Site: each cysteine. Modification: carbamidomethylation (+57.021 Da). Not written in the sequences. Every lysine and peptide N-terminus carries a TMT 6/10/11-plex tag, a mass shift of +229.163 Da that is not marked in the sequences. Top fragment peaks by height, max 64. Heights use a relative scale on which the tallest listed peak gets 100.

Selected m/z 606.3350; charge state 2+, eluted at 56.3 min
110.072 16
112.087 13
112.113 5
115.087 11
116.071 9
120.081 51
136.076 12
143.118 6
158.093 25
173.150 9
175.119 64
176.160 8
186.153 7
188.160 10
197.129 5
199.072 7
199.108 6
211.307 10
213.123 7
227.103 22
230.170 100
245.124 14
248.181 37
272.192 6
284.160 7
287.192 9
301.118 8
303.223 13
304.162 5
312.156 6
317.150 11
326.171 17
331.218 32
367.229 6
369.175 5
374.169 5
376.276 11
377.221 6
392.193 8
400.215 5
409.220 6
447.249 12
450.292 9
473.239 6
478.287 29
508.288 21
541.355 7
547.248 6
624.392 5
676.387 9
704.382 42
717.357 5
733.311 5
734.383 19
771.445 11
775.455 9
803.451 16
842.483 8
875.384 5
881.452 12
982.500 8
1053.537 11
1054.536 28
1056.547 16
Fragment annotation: immonium R-17 112.087 | immonium F 120.081 | y(1)-17 158.093 | y(1) 175.119 | tag ion 230.170 | y(2)-17 245.124 | a(1) 303.223 | internal PEV 326.171 | b(1) 331.218 | internal FPE 374.169 | y(3)-17 392.193 | y(3) 409.220 | a(2) 450.292 | internal FPEV 473.239 | b(2) 478.287 | y(4) 508.288 | a(4) 676.387 | b(4) 704.382 | y(6)-17 717.357 | y(6) 734.383 | a(5) 775.455 | b(5) 803.451 | y(7) 881.452
Top candidate: TFPEVFSR, 0.99
Precursor error: +0.4 ppm; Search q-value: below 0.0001; Order taken from the database: P3-E4, F6-S7

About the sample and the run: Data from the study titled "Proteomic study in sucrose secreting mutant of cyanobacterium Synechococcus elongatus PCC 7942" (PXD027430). Species: Synechococcus elongatus PCC 7942 = FACHB-805. Conditions of this sample: strain: PCC 7942. Enzyme: trypsin. Recorded on Q Exactive HF.